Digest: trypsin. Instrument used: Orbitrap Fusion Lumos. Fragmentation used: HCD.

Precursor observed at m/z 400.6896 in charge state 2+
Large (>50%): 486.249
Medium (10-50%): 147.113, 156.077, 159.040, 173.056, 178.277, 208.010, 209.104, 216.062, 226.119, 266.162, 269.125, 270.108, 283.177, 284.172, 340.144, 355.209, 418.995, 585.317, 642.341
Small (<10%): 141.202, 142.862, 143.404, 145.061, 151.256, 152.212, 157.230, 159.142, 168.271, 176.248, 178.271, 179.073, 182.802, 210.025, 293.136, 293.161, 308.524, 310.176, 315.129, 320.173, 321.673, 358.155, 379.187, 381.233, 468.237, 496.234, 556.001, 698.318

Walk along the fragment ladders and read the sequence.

At charge 2+, a precursor m/z of 400.6896 gives a neutral mass of 799.365 Da.

y ladder (C-terminus first), start = water + proton (19.018):
y1 147.113: +128.095 = K
y2 284.172: +137.059 = H
y3 355.209: +71.037 = A
y4 486.249: +131.040 = M
y5 585.317: +99.068 = V
y6 642.341: +57.024 = G
Last y -> MH+ (whole peptide): 158.03 = D with the terminal +43.01

The b-ion series, read from the N-terminus, with a start of 1.007 (one proton):
b1 159.040: +158.033 = D with the terminal +43.01
b2 216.062: +57.022 = G
b3 315.129: +99.067 = V

The peptide that matches is (+43.01)-DGVMAHK, with a calculated mass of 799.365 Da.

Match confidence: 90%
Identified fragments: y1 at 147.113; y2 at 284.172; y3 at 355.209; y4 at 486.249; y5 at 585.317; y5^2 at 293.161; y6 at 642.341; y6^2 at 321.673; b1 at 159.040; b2 at 216.062; b3 at 315.129; y2-H2O at 266.162; y4-H2O at 468.237; int. MAH at 340.144